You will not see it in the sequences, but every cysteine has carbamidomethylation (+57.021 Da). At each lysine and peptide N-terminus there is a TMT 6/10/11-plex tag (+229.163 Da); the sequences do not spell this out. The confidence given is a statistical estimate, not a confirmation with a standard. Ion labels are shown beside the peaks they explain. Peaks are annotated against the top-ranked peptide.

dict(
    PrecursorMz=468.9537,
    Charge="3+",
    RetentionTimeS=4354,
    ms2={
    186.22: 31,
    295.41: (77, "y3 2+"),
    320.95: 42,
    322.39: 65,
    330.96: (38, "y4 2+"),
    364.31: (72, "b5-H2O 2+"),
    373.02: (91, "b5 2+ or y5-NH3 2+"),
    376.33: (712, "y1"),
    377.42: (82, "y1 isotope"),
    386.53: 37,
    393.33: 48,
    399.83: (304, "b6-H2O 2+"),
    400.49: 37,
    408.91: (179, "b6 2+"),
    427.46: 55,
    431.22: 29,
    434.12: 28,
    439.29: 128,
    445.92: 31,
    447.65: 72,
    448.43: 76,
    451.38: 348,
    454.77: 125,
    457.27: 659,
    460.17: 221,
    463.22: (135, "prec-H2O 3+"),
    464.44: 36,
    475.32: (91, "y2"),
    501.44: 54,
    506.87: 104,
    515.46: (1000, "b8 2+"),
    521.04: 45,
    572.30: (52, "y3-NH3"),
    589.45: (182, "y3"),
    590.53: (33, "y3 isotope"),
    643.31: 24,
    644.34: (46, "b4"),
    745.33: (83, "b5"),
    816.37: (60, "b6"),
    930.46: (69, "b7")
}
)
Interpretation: VDLSTANVK
Reliability: 98%
Calculated mass: 1403.8390 Da
Matched intensity: 59%
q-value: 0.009
Taxon: Mus musculus
Observed mass: 1403.839 Da
Order taken from the database: V1-S4

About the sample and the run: The biological material was derived from Mus musculus. The digestion used trypsin. Fragmented using CID. The fragment scans are low resolution (about ±0.5 m/z).